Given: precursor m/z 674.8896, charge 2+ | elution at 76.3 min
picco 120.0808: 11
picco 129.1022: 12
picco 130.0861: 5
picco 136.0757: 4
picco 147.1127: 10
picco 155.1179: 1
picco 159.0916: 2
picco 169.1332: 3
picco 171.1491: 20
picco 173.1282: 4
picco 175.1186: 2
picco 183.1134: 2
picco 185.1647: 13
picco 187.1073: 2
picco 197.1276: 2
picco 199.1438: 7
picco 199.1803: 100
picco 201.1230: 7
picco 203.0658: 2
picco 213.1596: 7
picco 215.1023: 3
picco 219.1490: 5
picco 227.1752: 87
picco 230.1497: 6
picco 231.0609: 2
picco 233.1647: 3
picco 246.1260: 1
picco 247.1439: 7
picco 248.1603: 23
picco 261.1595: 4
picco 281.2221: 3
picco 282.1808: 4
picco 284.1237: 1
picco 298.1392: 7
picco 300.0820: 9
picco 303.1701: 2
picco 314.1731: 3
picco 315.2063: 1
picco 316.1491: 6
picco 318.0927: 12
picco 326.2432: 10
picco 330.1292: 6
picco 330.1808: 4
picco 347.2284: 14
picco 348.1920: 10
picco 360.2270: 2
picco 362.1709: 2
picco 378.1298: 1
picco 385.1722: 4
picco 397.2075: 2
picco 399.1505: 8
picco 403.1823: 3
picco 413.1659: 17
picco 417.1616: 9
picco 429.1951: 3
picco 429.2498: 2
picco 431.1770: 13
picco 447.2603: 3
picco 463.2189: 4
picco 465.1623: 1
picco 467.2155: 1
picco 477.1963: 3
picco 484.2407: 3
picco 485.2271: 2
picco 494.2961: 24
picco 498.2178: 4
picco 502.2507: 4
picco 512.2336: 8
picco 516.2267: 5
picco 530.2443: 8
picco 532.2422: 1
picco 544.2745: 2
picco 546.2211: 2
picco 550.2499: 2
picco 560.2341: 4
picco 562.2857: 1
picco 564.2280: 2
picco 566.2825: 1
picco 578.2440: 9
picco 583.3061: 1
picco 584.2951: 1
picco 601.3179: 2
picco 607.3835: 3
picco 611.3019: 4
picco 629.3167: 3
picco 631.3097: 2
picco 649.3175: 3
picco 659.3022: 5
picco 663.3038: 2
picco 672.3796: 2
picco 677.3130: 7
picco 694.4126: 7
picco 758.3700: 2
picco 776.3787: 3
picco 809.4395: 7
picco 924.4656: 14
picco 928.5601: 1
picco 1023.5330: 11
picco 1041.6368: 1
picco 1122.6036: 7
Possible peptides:
  ILVVDDSIFVTK	0.99
Mods: none
Chemical formula: C63H105N13O19
Error: -0.2 ppm
Intensity explained: 76%
Bond coverage: 10 of 11
Protein match: Chemotaxis protein CheY (cheY, F7IVK6)
Position in protein: 27-38
Organism: Treponema denticola
Neutral mass: 1347.765 Da
Residues the ladder does not order: none
Peak labels:
m/z 120.0808: F immonium
m/z 129.1022: y1-H2O+
m/z 130.0861: y1-NH3+
m/z 147.1127: y1+
m/z 171.1491: internal VV-CO
m/z 173.1282: internal SI-CO
m/z 183.1134: internal SI-H2O
m/z 185.1647: internal LV-CO
m/z 187.1073: internal VD-CO
m/z 199.1438: internal VV
m/z 199.1803: a2+
m/z 201.1230: internal SI
m/z 203.0658: internal DS
m/z 213.1596: internal LV
m/z 215.1023: internal VD
m/z 219.1490: internal FV-CO
m/z 227.1752: b2+
m/z 230.1497: y2-H2O+
m/z 231.0609: internal DD
m/z 233.1647: internal IF-CO
m/z 247.1439: internal FV
m/z 248.1603: y2+
m/z 261.1595: internal IF
m/z 298.1392: internal DSI-H2O
m/z 300.0820: internal DDS-H2O
m/z 314.1731: internal VVD
m/z 316.1491: internal DSI
m/z 318.0927: internal DDS
m/z 326.2432: b3+
m/z 330.1292: internal VDD
m/z 330.1808: internal SIF-H2O
m/z 347.2284: y3+
m/z 348.1920: internal SIF
m/z 360.2270: internal IFV
m/z 417.1616: internal VDDS
m/z 429.1951: internal VVDD
m/z 431.1770: internal DDSI
m/z 447.2603: internal SIFV
m/z 463.2189: internal DSIF
m/z 494.2961: y4+
m/z 607.3835: y5+
m/z 694.4126: y6+
m/z 809.4395: y7+
m/z 924.4656: y8+
m/z 1023.5330: y9+
m/z 1122.6036: y10+

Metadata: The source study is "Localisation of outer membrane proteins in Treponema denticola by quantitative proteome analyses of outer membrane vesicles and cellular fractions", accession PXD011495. The sample under study is from Treponema denticola ATCC 35405. Conditions of this sample: strain: ATCC 35405. Proteolysis: trypsin. Acquisition instrument: Q Exactive.